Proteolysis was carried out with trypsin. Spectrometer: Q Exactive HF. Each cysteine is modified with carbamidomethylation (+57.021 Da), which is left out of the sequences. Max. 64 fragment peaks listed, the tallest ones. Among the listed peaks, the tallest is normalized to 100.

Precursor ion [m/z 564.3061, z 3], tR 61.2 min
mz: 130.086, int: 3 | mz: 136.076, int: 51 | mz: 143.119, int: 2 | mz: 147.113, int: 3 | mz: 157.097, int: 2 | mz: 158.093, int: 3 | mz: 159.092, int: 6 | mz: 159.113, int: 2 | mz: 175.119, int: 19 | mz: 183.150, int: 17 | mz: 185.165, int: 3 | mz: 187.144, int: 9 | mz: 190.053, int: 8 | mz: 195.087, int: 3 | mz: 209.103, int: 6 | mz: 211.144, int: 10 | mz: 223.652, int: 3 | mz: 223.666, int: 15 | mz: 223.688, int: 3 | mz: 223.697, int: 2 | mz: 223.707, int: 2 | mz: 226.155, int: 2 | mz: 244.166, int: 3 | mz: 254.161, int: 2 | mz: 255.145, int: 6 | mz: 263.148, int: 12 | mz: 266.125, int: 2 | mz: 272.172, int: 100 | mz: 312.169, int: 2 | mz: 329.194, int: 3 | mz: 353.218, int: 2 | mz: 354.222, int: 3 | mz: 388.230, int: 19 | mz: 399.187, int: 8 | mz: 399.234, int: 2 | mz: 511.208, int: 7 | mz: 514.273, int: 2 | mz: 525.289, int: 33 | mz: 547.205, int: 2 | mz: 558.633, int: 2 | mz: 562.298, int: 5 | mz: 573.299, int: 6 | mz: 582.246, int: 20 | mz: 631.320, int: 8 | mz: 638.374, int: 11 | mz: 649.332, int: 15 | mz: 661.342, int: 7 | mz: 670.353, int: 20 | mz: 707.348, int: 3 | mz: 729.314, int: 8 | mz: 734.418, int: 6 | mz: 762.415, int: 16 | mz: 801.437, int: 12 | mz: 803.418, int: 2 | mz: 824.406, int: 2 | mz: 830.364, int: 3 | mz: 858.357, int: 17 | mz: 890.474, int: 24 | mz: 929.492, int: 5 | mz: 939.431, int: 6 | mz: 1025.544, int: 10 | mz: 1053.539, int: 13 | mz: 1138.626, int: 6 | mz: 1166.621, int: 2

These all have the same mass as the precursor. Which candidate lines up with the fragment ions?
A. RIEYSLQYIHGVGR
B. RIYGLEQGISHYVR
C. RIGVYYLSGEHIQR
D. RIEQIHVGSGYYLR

The peptide is RIEYSLQYIHGVGR (A).

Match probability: 99%
Explained peaks: y1 175.119, y4 388.230, y5 525.289, y5++ 263.148, y6 638.374, y7 801.437, y8 929.492, b3 399.234, b4 562.298, b5 649.332, b6 762.415, b7 890.474, b8 1053.539, b9 1166.621, y1-NH3 158.093, y9-NH3 1025.544, b5-H2O 631.320, a6 734.418, a9 1138.626, prec-NH3+++ 558.633, GV internal 157.097, HG internal 195.087, immonium Y 136.076